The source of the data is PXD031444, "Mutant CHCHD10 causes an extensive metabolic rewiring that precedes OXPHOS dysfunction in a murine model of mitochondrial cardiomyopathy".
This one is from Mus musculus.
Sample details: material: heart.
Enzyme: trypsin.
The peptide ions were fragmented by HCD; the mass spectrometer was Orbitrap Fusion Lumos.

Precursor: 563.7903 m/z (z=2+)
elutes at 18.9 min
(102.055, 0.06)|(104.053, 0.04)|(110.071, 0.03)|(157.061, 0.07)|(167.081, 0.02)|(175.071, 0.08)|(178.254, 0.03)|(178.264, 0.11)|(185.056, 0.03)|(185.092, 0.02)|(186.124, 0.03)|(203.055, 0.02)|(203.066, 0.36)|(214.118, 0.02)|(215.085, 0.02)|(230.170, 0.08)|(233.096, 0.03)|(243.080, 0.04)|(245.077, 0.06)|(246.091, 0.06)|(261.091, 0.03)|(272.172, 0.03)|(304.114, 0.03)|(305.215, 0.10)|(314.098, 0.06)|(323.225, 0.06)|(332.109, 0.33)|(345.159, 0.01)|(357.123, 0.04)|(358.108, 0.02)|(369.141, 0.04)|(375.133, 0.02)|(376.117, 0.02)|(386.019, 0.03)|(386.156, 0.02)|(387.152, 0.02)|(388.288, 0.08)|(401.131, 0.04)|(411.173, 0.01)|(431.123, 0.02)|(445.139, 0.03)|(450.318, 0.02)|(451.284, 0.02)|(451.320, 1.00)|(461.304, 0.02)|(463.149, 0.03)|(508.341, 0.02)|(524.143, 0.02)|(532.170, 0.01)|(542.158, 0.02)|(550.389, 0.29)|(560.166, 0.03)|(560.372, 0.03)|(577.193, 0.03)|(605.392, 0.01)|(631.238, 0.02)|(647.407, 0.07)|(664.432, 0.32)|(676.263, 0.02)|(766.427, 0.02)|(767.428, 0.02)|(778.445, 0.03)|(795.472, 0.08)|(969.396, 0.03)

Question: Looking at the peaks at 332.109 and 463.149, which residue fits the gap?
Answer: The match is methionine (M): gap 131.040, residue mass 131.040.

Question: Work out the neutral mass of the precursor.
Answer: With 1.00728 as the proton mass, (m/z − 1.00728) × 2 = 1125.566 Da.

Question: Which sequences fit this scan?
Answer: SDEMNVK(tmtpro)
Confidence: fairly confident, 95%

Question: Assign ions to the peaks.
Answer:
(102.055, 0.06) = E immonium|(104.053, 0.04) = M immonium|(110.071, 0.03) = none|(157.061, 0.07) = none|(167.081, 0.02) = none|(175.071, 0.08) = a2|(178.254, 0.03) = none|(178.264, 0.11) = none|(185.056, 0.03) = b2-H2O|(185.092, 0.02) = none|(186.124, 0.03) = internal NV-CO|(203.055, 0.02) = none|(203.066, 0.36) = b2|(214.118, 0.02) = internal NV|(215.085, 0.02) = none|(230.170, 0.08) = none|(233.096, 0.03) = internal EM-CO|(243.080, 0.04) = internal EM-H2O|(245.077, 0.06) = internal DE|(246.091, 0.06) = internal MN|(261.091, 0.03) = internal EM|(272.172, 0.03) = none|(304.114, 0.03) = a3|(305.215, 0.10) = tag ion|(314.098, 0.06) = b3-H2O|(323.225, 0.06) = none|(332.109, 0.33) = b3|(345.159, 0.01) = internal MNV|(357.123, 0.04) = internal EMN-H2O|(358.108, 0.02) = internal DEM-H2O|(369.141, 0.04) = none|(375.133, 0.02) = internal EMN|(376.117, 0.02) = internal DEM|(386.019, 0.03) = none|(386.156, 0.02) = none|(387.152, 0.02) = none|(388.288, 0.08) = none|(401.131, 0.04) = none|(411.173, 0.01) = none|(431.123, 0.02) = none|(445.139, 0.03) = b4-H2O|(450.318, 0.02) = none|(451.284, 0.02) = none|(451.320, 1.00) = y1|(461.304, 0.02) = none|(463.149, 0.03) = b4|(508.341, 0.02) = none|(524.143, 0.02) = none|(532.170, 0.01) = none|(542.158, 0.02) = none|(550.389, 0.29) = y2|(560.166, 0.03) = b5-NH3|(560.372, 0.03) = none|(577.193, 0.03) = b5|(605.392, 0.01) = none|(631.238, 0.02) = none|(647.407, 0.07) = y3-NH3|(664.432, 0.32) = y3|(676.263, 0.02) = b6|(766.427, 0.02) = none|(767.428, 0.02) = none|(778.445, 0.03) = y4-NH3|(795.472, 0.08) = y4|(969.396, 0.03) = none